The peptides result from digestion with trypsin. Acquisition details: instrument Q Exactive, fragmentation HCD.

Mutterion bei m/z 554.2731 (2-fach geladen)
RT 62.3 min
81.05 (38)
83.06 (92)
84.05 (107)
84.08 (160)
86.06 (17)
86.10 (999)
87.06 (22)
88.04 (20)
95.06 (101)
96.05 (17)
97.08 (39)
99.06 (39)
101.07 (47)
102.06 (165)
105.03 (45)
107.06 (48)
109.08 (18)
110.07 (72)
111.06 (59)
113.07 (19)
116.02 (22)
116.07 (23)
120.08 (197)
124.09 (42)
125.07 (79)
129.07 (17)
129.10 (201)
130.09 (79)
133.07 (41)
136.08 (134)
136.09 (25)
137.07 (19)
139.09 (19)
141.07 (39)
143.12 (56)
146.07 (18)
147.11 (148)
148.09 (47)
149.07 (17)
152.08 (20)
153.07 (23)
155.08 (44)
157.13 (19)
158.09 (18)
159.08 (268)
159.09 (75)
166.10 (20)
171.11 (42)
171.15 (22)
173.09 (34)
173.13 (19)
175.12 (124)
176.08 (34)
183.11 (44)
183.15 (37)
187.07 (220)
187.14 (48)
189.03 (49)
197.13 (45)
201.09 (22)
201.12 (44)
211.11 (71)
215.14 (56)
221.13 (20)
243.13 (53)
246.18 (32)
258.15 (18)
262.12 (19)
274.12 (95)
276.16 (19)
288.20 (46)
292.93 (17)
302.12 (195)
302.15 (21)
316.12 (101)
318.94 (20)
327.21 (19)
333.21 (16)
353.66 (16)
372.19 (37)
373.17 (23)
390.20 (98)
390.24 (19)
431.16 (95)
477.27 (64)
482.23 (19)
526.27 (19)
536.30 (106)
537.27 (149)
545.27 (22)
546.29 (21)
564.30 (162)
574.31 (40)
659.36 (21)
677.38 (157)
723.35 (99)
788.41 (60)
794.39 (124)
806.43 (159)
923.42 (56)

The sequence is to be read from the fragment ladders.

In neutral form, the 2+ precursor at m/z 554.2731 has a mass of 1106.532 Da.

Beginning at water plus a proton (19.018), read the y ions from the C-terminus:
y1 147.11: +128.09 = K
y2 246.18: +99.07 = V
y3 333.21: +87.03 = S
y5 477.27: +144.06 = perhaps G + S (order unknown)
y6 564.30: +87.03 = S
y7 677.38: +113.08 = L/I
y8 806.43: +129.05 = E
Remaining mass between the last y ion and MH+: 301.11 = perhaps D + W (order unknown)

Here is the b series, read from the N-terminus and starting from a proton (1.007):
b1 189.03: +188.02 = C(+57.02) with the terminal +27.99
b2 302.12: +113.09 = L/I
b3 431.16: +129.04 = E

Combined: [Formyl]-C[Carbamidomethyl]LELS{144.06}SVK. These steps give only the mass of each gap. Each L may be isoleucine.

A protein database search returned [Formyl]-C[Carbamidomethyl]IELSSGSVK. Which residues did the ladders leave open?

SG accounts for the 144.06 gap (calc. 144.053).
Peptide mass: 1106.528 Da (calculated).

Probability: 0.90
Fragment assignments: y1 at 147.11, y2 at 246.18, y3 at 333.21, y5 at 477.27, y6 at 564.30, y7 at 677.38, y8 at 806.43, b1 at 189.03, b2 at 302.12, b3 at 431.16, y1-H2O at 129.10, y1-NH3 at 130.09, y6-H2O at 546.29, y8-H2O at 788.41, a2 at 274.12, precursor-H2O^2+ at 545.27, imm. E-H2O at 84.05, imm. K-NH3 at 84.08, imm. L/I at 86.10, imm. E at 102.06